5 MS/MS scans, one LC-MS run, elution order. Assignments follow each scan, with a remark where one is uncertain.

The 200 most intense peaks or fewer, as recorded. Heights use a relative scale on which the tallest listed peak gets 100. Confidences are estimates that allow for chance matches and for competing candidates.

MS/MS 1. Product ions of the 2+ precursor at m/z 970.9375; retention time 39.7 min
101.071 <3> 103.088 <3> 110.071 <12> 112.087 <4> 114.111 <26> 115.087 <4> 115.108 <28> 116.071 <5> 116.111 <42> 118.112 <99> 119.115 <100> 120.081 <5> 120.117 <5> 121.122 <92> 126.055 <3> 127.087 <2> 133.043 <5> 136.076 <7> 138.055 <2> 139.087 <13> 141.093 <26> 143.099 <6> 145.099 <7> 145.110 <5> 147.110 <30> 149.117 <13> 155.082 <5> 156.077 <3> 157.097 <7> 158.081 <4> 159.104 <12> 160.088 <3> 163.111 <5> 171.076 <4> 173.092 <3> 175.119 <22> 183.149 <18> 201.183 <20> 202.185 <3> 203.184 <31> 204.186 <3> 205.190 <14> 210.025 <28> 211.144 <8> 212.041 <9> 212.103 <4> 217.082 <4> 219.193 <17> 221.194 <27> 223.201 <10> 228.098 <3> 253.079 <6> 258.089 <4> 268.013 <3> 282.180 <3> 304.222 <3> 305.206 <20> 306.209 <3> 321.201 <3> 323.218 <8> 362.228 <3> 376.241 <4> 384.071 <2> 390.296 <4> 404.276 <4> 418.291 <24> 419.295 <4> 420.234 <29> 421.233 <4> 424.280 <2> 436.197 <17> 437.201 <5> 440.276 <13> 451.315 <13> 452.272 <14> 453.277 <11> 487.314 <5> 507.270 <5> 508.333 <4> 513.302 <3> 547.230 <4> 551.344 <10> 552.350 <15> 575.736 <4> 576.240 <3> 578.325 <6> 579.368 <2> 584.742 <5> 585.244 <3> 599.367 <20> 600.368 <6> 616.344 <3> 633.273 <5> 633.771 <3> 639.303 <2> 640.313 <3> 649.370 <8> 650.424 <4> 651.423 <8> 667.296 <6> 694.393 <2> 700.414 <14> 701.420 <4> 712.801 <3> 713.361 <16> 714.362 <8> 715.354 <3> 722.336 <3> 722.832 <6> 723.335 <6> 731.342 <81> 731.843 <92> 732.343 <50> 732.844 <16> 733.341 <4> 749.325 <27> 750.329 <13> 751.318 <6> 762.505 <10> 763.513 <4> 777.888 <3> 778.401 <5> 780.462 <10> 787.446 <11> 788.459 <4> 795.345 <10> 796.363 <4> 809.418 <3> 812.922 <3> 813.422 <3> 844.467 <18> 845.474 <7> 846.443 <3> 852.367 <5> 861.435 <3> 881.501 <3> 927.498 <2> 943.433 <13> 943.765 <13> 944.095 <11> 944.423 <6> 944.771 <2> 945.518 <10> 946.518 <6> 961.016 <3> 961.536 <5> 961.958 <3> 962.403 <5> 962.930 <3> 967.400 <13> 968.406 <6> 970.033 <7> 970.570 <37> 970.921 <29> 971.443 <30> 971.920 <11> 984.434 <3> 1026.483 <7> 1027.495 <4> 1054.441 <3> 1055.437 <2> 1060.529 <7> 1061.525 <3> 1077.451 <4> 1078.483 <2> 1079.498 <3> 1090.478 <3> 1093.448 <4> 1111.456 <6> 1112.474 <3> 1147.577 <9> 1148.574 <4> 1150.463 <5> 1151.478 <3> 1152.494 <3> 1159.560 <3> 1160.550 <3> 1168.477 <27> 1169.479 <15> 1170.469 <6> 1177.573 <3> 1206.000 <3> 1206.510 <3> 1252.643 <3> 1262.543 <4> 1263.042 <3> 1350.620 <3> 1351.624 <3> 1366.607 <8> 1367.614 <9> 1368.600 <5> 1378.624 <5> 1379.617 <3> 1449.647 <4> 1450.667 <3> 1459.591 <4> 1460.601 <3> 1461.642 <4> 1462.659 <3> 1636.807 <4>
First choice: [iTRAQ8plex]-DSC[Carbamidomethyl]QGDSGGPLTVAASD
Estimated confidence: probable, 85%
Runners-up: none in contention
Modified residues: an iTRAQ 8-plex tag on the N-terminus and carbamidomethylation on C3
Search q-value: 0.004
Termini: one end was not made by the enzyme
Order not shown by the fragments: P10-L11, T12-D17
Fragment assignments: 101.071 is imm Q; 114.111 is tag reporter; 115.108 is tag reporter; 116.111 is tag reporter; 118.112 is tag reporter; 119.115 is tag reporter; 120.117 is tag reporter; 121.122 is tag reporter; 133.043 is imm C(cam); 420.234 is b1; 421.233 is b1 13C; 507.270 is b2; 639.303 is a3; 667.296 is b3; 795.345 is b4; 852.367 is b5; 967.400 is b6; 968.406 is b6 13C; 1054.441 is b7; 1055.437 is b7 13C; 1093.448 is b8-H2O; 1111.456 is b8; 1150.463 is b9-H2O; 1168.477 is b9; 1169.479 is b9 13C; 1350.620 is a11; 1351.624 is a11 13C; 1378.624 is b11; 1379.617 is b11 13C; 1461.642 is b12-H2O

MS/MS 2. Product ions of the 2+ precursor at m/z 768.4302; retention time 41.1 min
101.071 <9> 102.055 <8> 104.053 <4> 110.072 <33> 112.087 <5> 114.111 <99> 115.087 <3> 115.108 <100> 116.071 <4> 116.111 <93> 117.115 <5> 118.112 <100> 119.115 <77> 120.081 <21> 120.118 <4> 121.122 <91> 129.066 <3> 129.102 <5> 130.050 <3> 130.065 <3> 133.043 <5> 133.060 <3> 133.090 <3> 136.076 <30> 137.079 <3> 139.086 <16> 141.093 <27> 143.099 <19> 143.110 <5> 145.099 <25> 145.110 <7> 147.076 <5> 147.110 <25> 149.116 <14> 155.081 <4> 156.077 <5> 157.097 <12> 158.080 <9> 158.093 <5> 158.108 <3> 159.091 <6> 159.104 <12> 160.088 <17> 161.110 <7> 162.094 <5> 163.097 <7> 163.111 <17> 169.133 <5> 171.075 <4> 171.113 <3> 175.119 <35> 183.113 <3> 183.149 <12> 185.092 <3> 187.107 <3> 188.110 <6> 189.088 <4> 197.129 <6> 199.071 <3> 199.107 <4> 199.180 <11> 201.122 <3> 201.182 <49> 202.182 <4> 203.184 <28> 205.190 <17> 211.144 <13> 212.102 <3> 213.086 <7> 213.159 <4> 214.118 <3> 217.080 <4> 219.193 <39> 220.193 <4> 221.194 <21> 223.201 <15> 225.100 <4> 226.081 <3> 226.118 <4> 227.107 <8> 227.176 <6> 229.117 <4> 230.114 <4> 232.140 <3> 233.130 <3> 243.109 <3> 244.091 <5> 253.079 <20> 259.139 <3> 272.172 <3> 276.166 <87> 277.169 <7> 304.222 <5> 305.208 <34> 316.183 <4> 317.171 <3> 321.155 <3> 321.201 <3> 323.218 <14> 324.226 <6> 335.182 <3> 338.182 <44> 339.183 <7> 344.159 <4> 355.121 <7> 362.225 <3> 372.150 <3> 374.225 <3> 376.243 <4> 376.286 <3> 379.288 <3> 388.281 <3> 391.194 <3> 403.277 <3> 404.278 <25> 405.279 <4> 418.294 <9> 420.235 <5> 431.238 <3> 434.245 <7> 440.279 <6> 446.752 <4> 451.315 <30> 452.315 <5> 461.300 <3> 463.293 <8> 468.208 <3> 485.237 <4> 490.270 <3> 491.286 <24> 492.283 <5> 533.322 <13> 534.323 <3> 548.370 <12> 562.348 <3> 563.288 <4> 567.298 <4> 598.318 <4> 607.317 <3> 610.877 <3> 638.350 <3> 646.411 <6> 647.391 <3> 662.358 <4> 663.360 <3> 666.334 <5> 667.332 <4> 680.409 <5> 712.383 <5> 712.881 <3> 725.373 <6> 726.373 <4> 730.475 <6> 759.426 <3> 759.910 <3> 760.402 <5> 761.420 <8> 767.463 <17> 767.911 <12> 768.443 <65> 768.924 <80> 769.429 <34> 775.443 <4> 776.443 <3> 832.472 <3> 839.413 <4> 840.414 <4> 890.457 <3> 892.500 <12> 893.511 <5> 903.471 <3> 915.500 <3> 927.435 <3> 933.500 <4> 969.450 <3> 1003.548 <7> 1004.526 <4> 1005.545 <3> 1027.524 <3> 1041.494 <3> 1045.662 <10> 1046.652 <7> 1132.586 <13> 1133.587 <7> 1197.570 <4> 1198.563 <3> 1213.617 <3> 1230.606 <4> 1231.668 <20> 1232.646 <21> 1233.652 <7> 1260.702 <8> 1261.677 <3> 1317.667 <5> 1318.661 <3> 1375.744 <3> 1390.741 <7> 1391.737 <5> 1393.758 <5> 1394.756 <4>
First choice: [iTRAQ8plex]-VELEGTLVDTR
Estimated confidence: confident, 99%
Runners-up: none in contention
Modified residues: an iTRAQ 8-plex tag on the N-terminus
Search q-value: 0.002
Termini: one end was not made by the enzyme
Order not shown by the fragments: T6-L7
Fragment assignments: 102.055 is imm E; 112.087 is imm R-NH3; 114.111 is tag reporter; 115.108 is tag reporter; 116.111 is tag reporter; 117.115 is tag reporter; 118.112 is tag reporter; 119.115 is tag reporter; 120.118 is tag reporter; 121.122 is tag reporter; 158.093 is y1-NH3; 175.119 is y1; 259.139 is y2-NH3; 276.166 is y2; 277.169 is y2 13C; 376.286 is a1; 391.194 is y3; 404.278 is b1; 405.279 is b1 13C; 490.270 is y4; 533.322 is b2; 534.323 is b2 13C; 646.411 is b3; 759.426 is precursor-H2O 2+; 759.910 is precursor-NH3 2+; 761.420 is y7; 775.443 is b4; 776.443 is b4 13C; 832.472 is b5; 890.457 is y8; 915.500 is b6-H2O; 1003.548 is y9; 1132.586 is y10; 1133.587 is y10 13C; 1260.702 is b9

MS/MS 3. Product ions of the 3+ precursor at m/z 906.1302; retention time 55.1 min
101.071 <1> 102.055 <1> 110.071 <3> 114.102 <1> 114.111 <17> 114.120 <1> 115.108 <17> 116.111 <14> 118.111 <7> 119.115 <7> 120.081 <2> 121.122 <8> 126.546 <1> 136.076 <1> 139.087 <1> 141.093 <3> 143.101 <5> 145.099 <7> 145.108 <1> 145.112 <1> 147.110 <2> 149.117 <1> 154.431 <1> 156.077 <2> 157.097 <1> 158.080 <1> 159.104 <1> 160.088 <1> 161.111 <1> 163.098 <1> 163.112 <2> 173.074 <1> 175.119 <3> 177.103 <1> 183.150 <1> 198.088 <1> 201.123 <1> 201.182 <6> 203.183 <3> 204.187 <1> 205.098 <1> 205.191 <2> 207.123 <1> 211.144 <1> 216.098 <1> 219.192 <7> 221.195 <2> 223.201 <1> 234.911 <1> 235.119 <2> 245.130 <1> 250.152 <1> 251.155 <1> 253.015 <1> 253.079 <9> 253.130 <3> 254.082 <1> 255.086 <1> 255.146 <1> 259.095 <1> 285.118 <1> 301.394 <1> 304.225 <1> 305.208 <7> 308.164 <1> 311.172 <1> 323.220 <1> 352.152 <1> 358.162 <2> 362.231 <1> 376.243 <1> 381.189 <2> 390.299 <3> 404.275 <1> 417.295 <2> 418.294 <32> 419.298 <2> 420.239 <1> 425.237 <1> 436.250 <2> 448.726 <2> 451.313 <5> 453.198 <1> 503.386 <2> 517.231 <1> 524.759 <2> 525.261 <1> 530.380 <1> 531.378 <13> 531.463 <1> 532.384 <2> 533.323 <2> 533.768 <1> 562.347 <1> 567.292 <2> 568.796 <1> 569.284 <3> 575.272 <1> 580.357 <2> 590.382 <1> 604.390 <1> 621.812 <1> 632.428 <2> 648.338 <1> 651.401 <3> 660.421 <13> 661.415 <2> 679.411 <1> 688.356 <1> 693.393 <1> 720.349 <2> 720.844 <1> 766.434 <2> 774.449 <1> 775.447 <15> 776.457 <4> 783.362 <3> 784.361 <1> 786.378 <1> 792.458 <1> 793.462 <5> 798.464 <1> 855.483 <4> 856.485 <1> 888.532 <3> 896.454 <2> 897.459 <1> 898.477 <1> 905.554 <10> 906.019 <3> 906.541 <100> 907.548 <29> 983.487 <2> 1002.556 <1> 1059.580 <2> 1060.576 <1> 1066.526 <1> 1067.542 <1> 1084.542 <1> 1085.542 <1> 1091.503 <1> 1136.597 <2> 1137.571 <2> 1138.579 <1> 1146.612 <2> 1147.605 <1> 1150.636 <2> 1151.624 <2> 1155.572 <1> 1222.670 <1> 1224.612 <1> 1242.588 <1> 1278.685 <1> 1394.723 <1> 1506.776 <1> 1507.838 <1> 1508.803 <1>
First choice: [iTRAQ8plex]-MMSELSTASQSLSGFGFAEK[iTRAQ8plex]
Estimated confidence: likely, 75%
Runners-up: none in contention
Fragment assignments: 101.071 is imm Q; 102.055 is imm E; 114.102 is tag reporter; 114.111 is tag reporter; 114.120 is tag reporter; 115.108 is tag reporter; 116.111 is tag reporter; 118.111 is tag reporter; 119.115 is tag reporter; 121.122 is tag reporter; 436.250 is b1; 451.313 is y1; 562.347 is y2-H2O; 567.292 is b2; 580.357 is y2; 651.401 is y3; 688.356 is y17 3+; 783.362 is b4; 784.361 is b4 13C; 798.464 is y4; 855.483 is y5; 856.485 is y5 13C; 896.454 is b5; 897.459 is b5 13C; 983.487 is b6; 1002.556 is y6; 1059.580 is y7; 1060.576 is y7 13C; 1066.526 is b7-H2O; 1084.542 is b7; 1085.542 is b7 13C; 1137.571 is b8-H2O; 1138.579 is b8-H2O 13C; 1146.612 is y8; 1155.572 is b8; 1224.612 is b9-H2O; 1242.588 is b9

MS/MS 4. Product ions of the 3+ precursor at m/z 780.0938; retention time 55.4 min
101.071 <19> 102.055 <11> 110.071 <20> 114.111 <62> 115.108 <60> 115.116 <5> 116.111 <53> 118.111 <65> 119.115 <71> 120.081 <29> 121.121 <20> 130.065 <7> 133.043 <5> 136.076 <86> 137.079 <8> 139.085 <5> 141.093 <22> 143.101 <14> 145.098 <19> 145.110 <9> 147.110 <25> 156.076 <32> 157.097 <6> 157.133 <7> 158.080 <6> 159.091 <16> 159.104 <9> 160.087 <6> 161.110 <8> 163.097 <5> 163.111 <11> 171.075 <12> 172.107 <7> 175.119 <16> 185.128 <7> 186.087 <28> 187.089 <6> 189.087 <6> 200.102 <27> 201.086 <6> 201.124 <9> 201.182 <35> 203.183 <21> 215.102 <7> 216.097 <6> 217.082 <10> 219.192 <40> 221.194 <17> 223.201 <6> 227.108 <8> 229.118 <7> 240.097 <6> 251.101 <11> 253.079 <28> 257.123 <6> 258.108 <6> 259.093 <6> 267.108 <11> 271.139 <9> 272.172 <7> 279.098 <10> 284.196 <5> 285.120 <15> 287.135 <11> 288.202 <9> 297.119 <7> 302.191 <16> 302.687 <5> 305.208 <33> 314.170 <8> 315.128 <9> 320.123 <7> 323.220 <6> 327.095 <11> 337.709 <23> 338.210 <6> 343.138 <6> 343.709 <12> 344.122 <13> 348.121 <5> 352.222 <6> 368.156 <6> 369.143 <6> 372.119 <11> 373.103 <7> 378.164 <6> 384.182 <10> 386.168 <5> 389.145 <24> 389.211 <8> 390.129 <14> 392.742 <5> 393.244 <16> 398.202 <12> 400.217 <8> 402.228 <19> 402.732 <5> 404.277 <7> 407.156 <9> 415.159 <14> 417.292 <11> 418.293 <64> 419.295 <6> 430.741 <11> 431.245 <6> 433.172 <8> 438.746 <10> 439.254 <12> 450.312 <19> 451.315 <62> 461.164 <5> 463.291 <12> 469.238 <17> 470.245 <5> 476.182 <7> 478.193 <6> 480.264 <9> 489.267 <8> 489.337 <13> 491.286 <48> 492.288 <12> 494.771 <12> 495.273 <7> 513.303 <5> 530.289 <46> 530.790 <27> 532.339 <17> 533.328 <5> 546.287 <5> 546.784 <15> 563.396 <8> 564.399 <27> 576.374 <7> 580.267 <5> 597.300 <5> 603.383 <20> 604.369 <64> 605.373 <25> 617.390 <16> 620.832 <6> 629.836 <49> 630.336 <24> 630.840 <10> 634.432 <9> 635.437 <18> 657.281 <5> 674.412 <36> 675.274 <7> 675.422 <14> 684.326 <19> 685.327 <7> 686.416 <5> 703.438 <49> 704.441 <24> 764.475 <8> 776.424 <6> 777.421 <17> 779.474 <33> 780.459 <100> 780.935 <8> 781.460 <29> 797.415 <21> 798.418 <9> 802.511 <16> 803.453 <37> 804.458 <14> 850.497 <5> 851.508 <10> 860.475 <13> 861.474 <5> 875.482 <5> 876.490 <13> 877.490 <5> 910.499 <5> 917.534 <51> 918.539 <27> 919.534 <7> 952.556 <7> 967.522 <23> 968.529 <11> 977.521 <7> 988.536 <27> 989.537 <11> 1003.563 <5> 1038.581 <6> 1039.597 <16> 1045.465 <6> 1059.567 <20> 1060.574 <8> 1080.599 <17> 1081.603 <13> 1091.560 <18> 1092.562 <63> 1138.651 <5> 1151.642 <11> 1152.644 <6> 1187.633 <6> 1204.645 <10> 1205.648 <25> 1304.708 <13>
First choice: [iTRAQ8plex]-INAAEGQAQALGIISQALEH
Estimated confidence: confident, 99%
Runners-up: none in contention
Modified residues: an iTRAQ 8-plex tag on the N-terminus
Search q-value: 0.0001
Termini: one end was not made by the enzyme
Order not shown by the fragments: none
Fragment assignments: 101.071 is imm Q; 102.055 is imm E; 110.071 is imm H; 114.111 is tag reporter; 115.108 is tag reporter; 115.116 is tag reporter; 116.111 is tag reporter; 118.111 is tag reporter; 119.115 is tag reporter; 121.121 is tag reporter; 156.076 is y1; 240.097 is int(AEG-H2O); 257.123 is int(NAA); 258.108 is int(AEG); 267.108 is y2-H2O; 271.139 is int(AQA); 284.196 is int(LGI); 285.120 is y2; 287.135 is int(SQA); 297.119 is int(EGQ-H2O); 314.170 is int(ALE); 315.128 is int(EGQ); 386.168 is int(NAAE); 398.202 is y3; 400.217 is int(ISQA); 418.293 is b1; 419.295 is b1 13C; 469.238 is y4; 470.245 is y4 13C; 532.339 is b2; 580.267 is y5-NH3; 597.300 is y5; 603.383 is b3; 674.412 is b4; 675.422 is b4 13C; 684.326 is y6; 685.327 is y6 13C; 797.415 is y7; 798.418 is y7 13C; 803.453 is b5; 804.458 is b5 13C; 860.475 is b6; 861.474 is b6 13C; 910.499 is y8; 967.522 is y9; 968.529 is y9 13C; 988.536 is b7; 989.537 is b7 13C; 1059.567 is b8; 1060.574 is b8 13C; 1080.599 is y10; 1081.603 is y10 13C; 1151.642 is y11; 1152.644 is y11 13C; 1187.633 is b9

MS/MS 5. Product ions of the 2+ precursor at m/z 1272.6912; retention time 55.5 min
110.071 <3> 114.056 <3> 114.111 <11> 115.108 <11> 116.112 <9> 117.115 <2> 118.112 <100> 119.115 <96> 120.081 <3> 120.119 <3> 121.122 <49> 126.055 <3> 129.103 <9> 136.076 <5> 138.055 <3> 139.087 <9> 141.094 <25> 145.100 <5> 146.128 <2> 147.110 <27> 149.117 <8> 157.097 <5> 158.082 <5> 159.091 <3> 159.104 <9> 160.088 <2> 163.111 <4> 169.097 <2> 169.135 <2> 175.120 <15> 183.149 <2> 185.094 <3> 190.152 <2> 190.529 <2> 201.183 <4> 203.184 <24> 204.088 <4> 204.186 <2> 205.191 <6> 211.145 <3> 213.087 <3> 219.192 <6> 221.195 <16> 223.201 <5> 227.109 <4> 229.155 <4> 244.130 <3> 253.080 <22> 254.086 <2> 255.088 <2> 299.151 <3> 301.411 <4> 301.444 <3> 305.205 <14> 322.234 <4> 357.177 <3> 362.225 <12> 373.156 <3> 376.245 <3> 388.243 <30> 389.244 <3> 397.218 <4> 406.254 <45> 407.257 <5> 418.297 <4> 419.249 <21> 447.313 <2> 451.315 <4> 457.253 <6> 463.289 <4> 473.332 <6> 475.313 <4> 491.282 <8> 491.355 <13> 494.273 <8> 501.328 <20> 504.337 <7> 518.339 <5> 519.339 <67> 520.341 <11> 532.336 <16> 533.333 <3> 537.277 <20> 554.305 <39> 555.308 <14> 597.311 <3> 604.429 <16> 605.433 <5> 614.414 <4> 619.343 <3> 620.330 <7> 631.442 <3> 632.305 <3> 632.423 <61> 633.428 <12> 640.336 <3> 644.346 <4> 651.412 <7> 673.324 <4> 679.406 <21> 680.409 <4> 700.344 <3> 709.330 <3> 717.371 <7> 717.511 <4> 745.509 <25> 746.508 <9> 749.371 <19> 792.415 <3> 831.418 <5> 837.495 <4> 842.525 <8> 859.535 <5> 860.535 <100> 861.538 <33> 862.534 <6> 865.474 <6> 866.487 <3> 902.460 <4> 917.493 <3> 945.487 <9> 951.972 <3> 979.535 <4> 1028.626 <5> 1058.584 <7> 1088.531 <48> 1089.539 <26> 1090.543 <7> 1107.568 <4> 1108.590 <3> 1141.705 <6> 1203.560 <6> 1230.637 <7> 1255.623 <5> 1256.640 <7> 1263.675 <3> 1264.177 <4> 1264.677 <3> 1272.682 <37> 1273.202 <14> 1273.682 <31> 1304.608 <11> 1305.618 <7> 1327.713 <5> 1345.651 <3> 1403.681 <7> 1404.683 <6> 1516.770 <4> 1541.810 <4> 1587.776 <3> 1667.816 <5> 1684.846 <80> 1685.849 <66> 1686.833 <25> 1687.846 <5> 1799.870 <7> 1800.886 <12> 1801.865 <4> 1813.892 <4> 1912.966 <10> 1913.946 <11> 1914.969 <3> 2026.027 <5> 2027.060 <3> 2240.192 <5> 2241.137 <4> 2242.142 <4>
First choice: [iTRAQ8plex]-TLILDPALVTDWANYPPGQR
Estimated confidence: confident, 99%
Runners-up: none in contention
Modified residues: an iTRAQ 8-plex tag on the N-terminus
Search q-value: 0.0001
Termini: one end was not made by the enzyme
Order not shown by the fragments: P17-Q19
Fragment assignments: 114.111 is tag reporter; 115.108 is tag reporter; 116.112 is tag reporter; 117.115 is tag reporter; 118.112 is tag reporter; 119.115 is tag reporter; 120.119 is tag reporter; 121.122 is tag reporter; 136.076 is imm Y; 159.091 is imm W; 169.097 is int(PA); 175.120 is y1; 185.094 is int(DP-CO); 213.087 is int(DP); 406.254 is b1; 407.257 is b1 13C; 457.253 is y4; 491.355 is a2; 501.328 is b2-H2O; 519.339 is b2; 520.341 is b2 13C; 537.277 is y5-NH3; 554.305 is y5; 555.308 is y5 13C; 604.429 is a3; 605.433 is a3 13C; 614.414 is b3-H2O; 632.423 is b3; 633.428 is b3 13C; 700.344 is y6-NH3; 717.371 is y6; 745.509 is b4; 746.508 is b4 13C; 831.418 is y7; 842.525 is b5-H2O; 860.535 is b5; 861.538 is b5 13C; 862.534 is b5 13C2; 902.460 is y8; 1028.626 is b7; 1088.531 is y9; 1089.539 is y9 13C; 1090.543 is y9 13C2; 1141.705 is b8; 1203.560 is y10; 1263.675 is precursor-H2O 2+; 1264.177 is precursor-H2O 2+ 13C; 1264.677 is precursor-H2O 2+ 13C2; 1304.608 is y11; 1305.618 is y11 13C; 1403.681 is y12; 1404.683 is y12 13C; 1516.770 is y13; 1587.776 is y14; 1667.816 is y15-NH3; 1684.846 is y15; 1685.849 is y15 13C; 1799.870 is y16; 1800.886 is y16 13C; 1912.966 is y17; 2026.027 is y18

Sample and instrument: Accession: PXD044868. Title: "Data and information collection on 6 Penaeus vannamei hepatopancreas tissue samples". The analysed material came from Penaeus vannamei. Experimental condition: material: hepatopancreas; treatment: white spot syndrome virus infection; time: 12 h post infection. enzyme=trypsin. The spectra were recorded on Q Exactive HF.